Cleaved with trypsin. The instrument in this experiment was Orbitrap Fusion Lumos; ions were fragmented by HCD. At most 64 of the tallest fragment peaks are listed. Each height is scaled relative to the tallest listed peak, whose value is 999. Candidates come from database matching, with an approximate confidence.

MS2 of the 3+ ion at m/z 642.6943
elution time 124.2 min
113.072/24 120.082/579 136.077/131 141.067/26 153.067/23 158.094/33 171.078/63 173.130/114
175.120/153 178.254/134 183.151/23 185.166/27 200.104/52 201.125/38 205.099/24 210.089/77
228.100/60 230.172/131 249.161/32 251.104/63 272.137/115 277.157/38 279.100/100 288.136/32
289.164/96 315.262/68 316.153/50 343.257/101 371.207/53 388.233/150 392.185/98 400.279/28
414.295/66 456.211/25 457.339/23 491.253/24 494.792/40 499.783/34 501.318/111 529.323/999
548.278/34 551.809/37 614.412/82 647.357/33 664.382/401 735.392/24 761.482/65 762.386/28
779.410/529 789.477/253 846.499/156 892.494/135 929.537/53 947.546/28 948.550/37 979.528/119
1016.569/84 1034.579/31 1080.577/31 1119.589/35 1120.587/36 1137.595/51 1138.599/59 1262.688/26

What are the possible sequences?
(tmt)-IADLFGTSIDYLVNR 99%

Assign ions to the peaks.
120.082 immonium F | 136.077 immonium Y | 158.094 y1-NH3 | 173.130 internal SI-CO | 175.120 y1 | 201.125 internal SI | 205.099 internal FG | 230.172 tag ion | 249.161 internal YL-CO | 251.104 internal DY-CO | 272.137 y2-NH3 | 277.157 internal YL | 279.100 internal DY | 289.164 y2 | 315.262 a1 | 316.153 internal SID | 343.257 b1 | 371.207 y3-NH3 | 388.233 y3 | 392.185 internal IDY | 414.295 b2 | 491.253 internal DYLV | 501.318 y4 | 529.323 b3 | 647.357 y5-NH3 | 664.382 y5 | 761.482 a5 | 762.386 y6-NH3 | 779.410 y6 | 789.477 b5 | 846.499 b6 | 892.494 y7 | 929.537 b7-H2O | 947.546 b7 | 979.528 y8 | 1016.569 b8-H2O | 1034.579 b8 | 1080.577 y9 | 1119.589 y10-H2O | 1120.587 y10-H2O 13C | 1137.595 y10 | 1138.599 y10 13C | 1262.688 b10

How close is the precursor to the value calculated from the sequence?
With a calculated m/z of 642.6893, the error comes to +7.8 ppm.

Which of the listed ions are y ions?
y1, y2, y3, y4, y5, y6, y7, y8, y9 and y10.